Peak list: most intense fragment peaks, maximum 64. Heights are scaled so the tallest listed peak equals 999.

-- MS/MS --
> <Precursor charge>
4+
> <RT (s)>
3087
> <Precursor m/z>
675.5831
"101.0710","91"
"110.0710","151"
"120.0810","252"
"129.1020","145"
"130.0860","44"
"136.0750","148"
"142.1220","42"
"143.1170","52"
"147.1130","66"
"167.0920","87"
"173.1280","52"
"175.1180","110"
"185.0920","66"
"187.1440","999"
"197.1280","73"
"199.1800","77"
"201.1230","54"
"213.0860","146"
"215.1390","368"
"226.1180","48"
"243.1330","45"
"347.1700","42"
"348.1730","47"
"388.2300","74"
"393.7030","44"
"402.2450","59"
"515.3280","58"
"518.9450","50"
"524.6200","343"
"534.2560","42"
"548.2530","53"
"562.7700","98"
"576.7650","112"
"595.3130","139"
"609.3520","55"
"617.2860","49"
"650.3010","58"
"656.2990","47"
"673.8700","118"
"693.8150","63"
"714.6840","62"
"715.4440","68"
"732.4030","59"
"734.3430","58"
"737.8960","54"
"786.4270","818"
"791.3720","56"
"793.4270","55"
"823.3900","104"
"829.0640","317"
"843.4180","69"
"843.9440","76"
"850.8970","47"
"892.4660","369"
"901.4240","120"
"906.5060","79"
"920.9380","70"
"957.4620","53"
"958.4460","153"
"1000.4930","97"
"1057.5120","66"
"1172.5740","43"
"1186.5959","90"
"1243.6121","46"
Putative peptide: TILDDLRTEDHFSVVDFNH(cam)NVR
Confidence: doubtful
Next best: TILDDLRTEDH(cam)FSVVDFNHNVR [doubtful]; TILDDLRTEDHFSVVD(cam)FNHNVR [doubtful]
Positional isomers that this scan does not fully resolve.
Annotated peaks for the first candidate: immonium H at 110.07; immonium F at 120.08; y1 at 175.12; a2 at 187.14; b2-H2O at 197.13; b2 at 215.14; y3 at 388.23; y17^3 at 714.68; y19^3 at 791.37; y20^3 at 829.06; y6 at 843.42; y7 at 958.45; y8 at 1057.51; b10 at 1172.57; y10 at 1243.61

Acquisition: Digestion enzyme: trypsin. Spectrometer: Q Exactive HF-X.